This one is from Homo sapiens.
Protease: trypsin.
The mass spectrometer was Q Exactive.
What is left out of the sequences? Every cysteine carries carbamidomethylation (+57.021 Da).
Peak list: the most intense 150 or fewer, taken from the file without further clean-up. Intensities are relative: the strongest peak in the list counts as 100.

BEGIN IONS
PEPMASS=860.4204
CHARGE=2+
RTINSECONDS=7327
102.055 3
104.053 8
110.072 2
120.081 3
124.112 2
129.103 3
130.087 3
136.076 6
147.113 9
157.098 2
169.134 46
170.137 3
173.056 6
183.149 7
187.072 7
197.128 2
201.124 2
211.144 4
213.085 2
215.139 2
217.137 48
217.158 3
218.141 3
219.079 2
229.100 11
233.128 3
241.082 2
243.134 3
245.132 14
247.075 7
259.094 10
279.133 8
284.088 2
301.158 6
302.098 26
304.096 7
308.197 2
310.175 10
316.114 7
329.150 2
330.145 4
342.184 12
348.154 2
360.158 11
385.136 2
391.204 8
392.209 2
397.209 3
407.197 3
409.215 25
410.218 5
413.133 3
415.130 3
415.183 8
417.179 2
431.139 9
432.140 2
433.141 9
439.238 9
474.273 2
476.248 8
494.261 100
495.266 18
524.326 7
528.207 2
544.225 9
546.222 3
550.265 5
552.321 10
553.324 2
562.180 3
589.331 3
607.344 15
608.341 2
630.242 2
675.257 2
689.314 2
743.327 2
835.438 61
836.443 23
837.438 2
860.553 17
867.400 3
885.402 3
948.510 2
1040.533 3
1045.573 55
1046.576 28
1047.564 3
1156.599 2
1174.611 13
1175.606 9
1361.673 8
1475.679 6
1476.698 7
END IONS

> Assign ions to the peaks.
147.113 y1 +K
310.175 y2 +Y
397.209 y3 +S
494.261 y4 +P
607.344 y5 +L
835.438 y7 +PM
1045.573 y9 +PL
1174.611 y10 +E
245.132 b2 +LM
360.158 b3 +D
417.179 b4 +G
546.222 b5 +E
675.257 b6 +E
885.402 b8 +PL
129.103 y1-H2O
130.087 y1-NH3
476.248 y4-H2O
589.331 y5-H2O
409.215 y7-H2O++
1156.599 y10-H2O
528.207 b5-H2O
867.400 b8-H2O
217.137 a2
173.056 DG internal
183.149 PL-CO internal
187.072 GE internal
211.144 PL internal
219.079 MD-CO internal
229.100 PM internal
241.082 EE-H2O internal
247.075 MD internal
259.094 EE internal
284.088 DGE-H2O internal
302.098 DGE internal
304.096 MDG internal
308.197 PLP internal
316.114 GEE internal
330.145 PSY-H2O internal
342.184 LPM internal
348.154 PSY internal
431.139 DGEE internal
433.141 MDGE internal
439.238 PLPM internal
552.321 PLPML internal
102.055 Imm-E
104.053 Imm-M
136.076 Imm-Y
218.141 a2 isotope
432.140 DGEE internal isotope
495.266 y4 isotope
553.324 PLPML internal isotope
836.443 y7 isotope
1046.576 y9 isotope
1175.606 y10 isotope

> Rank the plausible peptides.
LMDGEEPLPMLPSYK, 0.99

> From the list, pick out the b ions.
b2, b3, b4, b5, b6 and b8.

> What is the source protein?
DNA topoisomerase 2-alpha (TOP2A, P11388), residues 879 to 893.

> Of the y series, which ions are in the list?
y1, y2, y3, y4, y5, y7, y9 and y10.